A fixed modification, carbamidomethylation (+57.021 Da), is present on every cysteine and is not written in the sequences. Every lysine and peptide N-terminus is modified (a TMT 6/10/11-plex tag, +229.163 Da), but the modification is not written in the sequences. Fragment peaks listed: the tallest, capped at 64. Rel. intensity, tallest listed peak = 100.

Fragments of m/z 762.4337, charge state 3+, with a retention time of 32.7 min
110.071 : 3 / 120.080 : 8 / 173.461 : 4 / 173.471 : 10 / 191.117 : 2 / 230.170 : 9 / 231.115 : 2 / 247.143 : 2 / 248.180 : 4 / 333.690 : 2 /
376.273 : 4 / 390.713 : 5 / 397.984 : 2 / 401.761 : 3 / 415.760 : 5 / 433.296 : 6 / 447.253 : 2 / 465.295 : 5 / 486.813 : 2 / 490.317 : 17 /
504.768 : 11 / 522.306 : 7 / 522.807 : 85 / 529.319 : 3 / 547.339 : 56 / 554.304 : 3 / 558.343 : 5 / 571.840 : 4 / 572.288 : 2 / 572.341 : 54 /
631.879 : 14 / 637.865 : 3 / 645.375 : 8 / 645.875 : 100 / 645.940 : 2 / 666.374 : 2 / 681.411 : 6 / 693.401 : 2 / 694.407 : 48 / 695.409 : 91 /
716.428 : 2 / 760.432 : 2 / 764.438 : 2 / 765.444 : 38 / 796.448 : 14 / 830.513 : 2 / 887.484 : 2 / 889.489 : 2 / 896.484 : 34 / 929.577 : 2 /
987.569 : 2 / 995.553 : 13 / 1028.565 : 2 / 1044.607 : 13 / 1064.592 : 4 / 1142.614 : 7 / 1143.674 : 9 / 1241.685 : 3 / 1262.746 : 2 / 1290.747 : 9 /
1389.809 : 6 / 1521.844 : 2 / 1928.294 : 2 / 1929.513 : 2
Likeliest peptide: KNEVDVFVMAFGGGK
P(correct): 99%
Next best: n/a
PTMs: only the fixed ones; Molecular formula: C96[13C]12H172N21[15N]3O27S; Precursor mass error: -2.9 ppm; Intensity explained: 83%; Precursor neutral mass: 2284.279 Da; Residues the ladder does not order: K1-E3
Peaks accounted for: 376.27 -> y1 | 433.30 -> y2 | 490.32 -> y3 | 547.34 -> y4 | 694.41 -> y5 | 765.44 -> y6 | 896.48 -> y7 | 995.55 -> y8 | 1142.61 -> y9 | 1241.69 -> y10 | 830.51 -> b3 | 415.76 -> b3^2 | 929.58 -> b4 | 465.30 -> b4^2 | 1044.61 -> b5 | 522.81 -> b5^2 | 1143.67 -> b6 | 572.34 -> b6^2 | 1290.75 -> b7 | 645.88 -> b7^2 | 1389.81 -> b8 | 695.41 -> b8^2 | 796.45 -> b10^2 | 889.49 -> b12-H2O^2 | 1262.75 -> a7 | 231.12 -> VM internal | 247.14 -> VF internal | 120.08 -> imm F | 230.17 -> whole tag

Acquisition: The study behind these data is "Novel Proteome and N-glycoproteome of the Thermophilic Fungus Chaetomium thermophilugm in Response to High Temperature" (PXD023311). The sample comes from Thermochaetoides thermophila. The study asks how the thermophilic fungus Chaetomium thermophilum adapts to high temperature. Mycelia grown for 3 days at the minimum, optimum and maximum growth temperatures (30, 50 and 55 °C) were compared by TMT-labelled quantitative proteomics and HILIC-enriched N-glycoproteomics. Experimental condition: strain: CGMCC 3.17990; material: mycelium; medium: CCM medium; time: 3 days growth; temperature: 30, 50 and 55 °C mixed in one TMT set; fraction: 18. Digestion protease: trypsin. The peptide ions were fragmented by HCD; the mass spectrometer was Q Exactive Plus.